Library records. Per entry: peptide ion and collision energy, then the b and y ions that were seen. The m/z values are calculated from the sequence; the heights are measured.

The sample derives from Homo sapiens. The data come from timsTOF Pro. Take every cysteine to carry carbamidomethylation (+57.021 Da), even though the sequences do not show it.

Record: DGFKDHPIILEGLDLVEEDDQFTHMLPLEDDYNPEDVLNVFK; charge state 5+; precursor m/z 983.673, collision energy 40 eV
294.1812 37 y2
530.7873 94 y9++
568.8086 61 b10++
587.8088 99 y10++
620.3766 52 y5
633.3299 42 b11++
661.8406 75 b12++
700.3049 56 b6
718.3826 84 b13++
719.4450 25 y6
775.8961 37 b14++
784.3674 61 y13++
832.4381 57 b15++
834.4720 49 y7
881.9724 46 b16++
910.4418 48 b8
946.4937 41 b17++
963.5146 36 y8
1060.5674 80 y9
1126.0419 100 b20++
1174.6102 39 y10
1448.1790 64 b25++

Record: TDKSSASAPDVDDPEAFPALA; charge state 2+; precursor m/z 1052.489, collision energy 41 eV
274.1761 14 y3
371.2289 100 y4
432.2089 12 b4
518.2973 17 y5
519.2409 13 b5
589.3344 18 y6
590.2780 17 b6
677.3101 14 b7
718.3770 5 y7
748.3472 62 b8
815.4298 20 y8
845.4000 14 b9
930.4567 10 y9
960.4269 12 b10
1045.4836 13 y10
1059.4952 23 b11
1144.5521 5 y11
1174.5222 11 b12
1289.5492 25 b13
1356.6318 9 y13
1427.6689 4 y14
1514.7009 2 y15
1586.6816 11 b16

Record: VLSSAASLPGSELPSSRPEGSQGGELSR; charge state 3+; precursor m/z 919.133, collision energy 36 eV
529.2980 43 b6
616.3301 9 b7
729.4141 28 b8
772.3766 32 y15++
828.9186 38 y16++
970.5204 53 b11
1013.9930 100 y20++
1070.5350 59 y21++
1149.5697 23 y23++
1185.0883 23 y24++
1272.1202 50 y26++
1272.6292 34 y12

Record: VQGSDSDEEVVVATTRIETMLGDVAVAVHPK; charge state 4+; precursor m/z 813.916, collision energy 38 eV
244.1656 83 y2
372.1878 82 b4
381.2245 82 y3
480.2929 52 y4
551.3300 62 y5
650.3984 53 y6
689.2737 45 b7
721.4355 35 y7
820.5040 20 y8
868.4798 100 y16++
919.0037 68 y17++
947.3589 50 b9
969.5275 44 y18++
992.5524 28 y10
1005.0460 58 y19++
1008.9896 75 b19++
1046.4272 57 b10
1054.5802 51 y20++
1074.5099 76 b20++
1105.6365 14 y11
1145.4957 35 b11
1337.7246 7 y13
1340.2047 7 y25++

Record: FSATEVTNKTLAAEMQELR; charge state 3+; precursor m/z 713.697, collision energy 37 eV
417.2456 8 y3
489.7482 77 b9++
530.7764 8 y9++
536.2351 50 b5
540.2720 98 b10++
545.3042 72 y4
635.3035 9 b6
676.3447 38 y5
736.3512 61 b7
752.8931 100 y13++
805.3873 37 y6
866.9485 95 y15++
876.4244 66 y7
917.4724 97 y16++
947.4615 62 y8
952.9910 8 y17++
996.5070 55 y18++
1060.5455 43 y9
1161.5933 60 y10
1192.6208 56 b11
1289.6882 45 y11
1403.7311 33 y12

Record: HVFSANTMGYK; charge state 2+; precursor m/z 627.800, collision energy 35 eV
237.1346 100 b2
367.1976 76 y3
384.2030 97 b3
542.2722 100 b5
599.2858 38 y5
656.3151 23 b6
713.3287 36 y6
784.3658 65 y7
871.3978 57 y8
945.4247 79 b9
1018.4662 59 y9
1117.5347 8 y10

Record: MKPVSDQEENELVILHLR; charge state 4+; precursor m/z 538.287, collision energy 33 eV
393.6944 67 b7++
425.2619 100 y3
538.3460 16 y4
651.4301 62 y5
658.3229 66 b6
750.4985 78 y6
863.5825 52 y7
992.6251 83 y8
1106.6681 47 y9